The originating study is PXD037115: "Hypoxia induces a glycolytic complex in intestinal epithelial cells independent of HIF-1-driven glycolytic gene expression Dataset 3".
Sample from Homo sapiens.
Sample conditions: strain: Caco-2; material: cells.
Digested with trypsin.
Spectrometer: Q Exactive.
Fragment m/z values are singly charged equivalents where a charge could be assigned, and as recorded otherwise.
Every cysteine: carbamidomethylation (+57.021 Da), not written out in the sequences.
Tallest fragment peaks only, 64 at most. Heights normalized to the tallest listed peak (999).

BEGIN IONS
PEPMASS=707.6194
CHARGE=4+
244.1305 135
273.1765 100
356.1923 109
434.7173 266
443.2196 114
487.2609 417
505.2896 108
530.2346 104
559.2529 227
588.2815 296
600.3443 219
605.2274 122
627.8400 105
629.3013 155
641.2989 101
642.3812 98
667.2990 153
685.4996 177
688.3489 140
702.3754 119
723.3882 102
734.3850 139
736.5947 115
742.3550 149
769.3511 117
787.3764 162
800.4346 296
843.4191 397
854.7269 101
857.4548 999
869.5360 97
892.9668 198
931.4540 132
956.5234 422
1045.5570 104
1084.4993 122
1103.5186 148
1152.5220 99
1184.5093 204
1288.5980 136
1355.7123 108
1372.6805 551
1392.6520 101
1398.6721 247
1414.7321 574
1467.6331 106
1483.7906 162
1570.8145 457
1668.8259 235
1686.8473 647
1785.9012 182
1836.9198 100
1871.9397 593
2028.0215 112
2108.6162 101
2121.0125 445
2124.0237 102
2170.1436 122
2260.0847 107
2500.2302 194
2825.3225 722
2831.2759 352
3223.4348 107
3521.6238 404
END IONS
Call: KLGCEVLGVSVDSQFTHLAWINTPR (90%)
Mass error: -0.1 ppm | Share of listed intensity explained: 36% | Cleavages seen: 11 of 24 | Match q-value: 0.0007 | Source protein: Peroxiredoxin-2 (PRDX2, P32119) | Protein positions: 67-91 | Protein's organism: Homo sapiens | Measured neutral mass: 2826.448 Da | Stretches of unproven order: K1-E5, V6-L7, F15-W20, N22-R25
Annotated peaks:
mz,ion
244.1305,y4^2
356.1923,y3-NH3
487.2609,y4
588.2815,b5
600.3443,y5
800.4346,b7
843.4191,y14^2
857.4548,b8
892.9668,y15^2
956.5234,b9
1355.7123,y11
1483.7906,y12
1570.8145,y13
1668.8259,y14-NH3
1871.9397,y16
2028.0215,y18